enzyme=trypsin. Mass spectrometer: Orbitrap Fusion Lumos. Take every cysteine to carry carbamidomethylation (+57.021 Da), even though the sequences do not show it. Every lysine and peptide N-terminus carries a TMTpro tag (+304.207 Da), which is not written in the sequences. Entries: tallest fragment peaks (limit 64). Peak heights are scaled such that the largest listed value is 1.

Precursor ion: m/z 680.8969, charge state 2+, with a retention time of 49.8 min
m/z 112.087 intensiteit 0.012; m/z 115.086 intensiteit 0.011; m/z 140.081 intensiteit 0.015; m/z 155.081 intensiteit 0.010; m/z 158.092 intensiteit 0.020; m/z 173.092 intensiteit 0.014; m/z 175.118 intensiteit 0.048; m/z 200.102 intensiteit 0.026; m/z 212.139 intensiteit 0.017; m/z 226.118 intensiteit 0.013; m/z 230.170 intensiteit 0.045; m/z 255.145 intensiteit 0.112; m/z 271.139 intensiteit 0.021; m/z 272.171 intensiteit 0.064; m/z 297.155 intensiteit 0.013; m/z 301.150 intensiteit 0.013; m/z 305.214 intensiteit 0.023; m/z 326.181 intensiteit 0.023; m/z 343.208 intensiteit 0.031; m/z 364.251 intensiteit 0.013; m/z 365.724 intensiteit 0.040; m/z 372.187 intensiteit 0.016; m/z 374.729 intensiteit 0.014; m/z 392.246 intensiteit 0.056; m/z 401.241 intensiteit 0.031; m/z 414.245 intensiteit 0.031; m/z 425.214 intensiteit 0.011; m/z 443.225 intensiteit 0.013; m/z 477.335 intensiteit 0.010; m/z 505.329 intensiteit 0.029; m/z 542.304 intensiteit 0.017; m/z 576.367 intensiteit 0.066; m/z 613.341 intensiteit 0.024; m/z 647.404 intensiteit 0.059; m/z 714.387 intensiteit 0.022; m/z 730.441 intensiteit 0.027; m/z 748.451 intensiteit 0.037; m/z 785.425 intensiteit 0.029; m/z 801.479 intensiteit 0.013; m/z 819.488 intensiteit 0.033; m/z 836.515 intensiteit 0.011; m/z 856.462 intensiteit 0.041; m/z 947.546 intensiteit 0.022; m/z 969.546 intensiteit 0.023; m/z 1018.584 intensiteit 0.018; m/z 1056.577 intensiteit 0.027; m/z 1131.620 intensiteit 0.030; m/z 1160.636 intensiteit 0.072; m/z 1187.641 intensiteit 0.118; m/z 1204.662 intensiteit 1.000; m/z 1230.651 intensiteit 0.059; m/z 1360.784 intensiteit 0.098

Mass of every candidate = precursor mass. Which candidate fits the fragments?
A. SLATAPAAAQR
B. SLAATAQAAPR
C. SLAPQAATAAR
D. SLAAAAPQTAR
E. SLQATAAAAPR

B, sequence SLAATAQAAPR.

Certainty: 0.99
Peak identities: 112.087 = immonium R-NH3; 158.092 = y1-NH3; 175.118 = y1; 255.145 = y2-NH3; 271.139 = internal AQA; 272.171 = y2; 301.150 = internal TAQ; 305.214 = whole tag; 326.181 = y3-NH3; 343.208 = y3; 364.251 = a1; 372.187 = internal ATAQ; 392.246 = b1; 414.245 = y4; 477.335 = a2; 505.329 = b2; 542.304 = y5; 576.367 = b3; 613.341 = y6; 647.404 = b4; 714.387 = y7; 730.441 = b5-H2O; 748.451 = b5; 785.425 = y8; 801.479 = b6-H2O; 819.488 = b6; 856.462 = y9; 947.546 = b7; 969.546 = y10; 1018.584 = b8; 1360.784 = precursor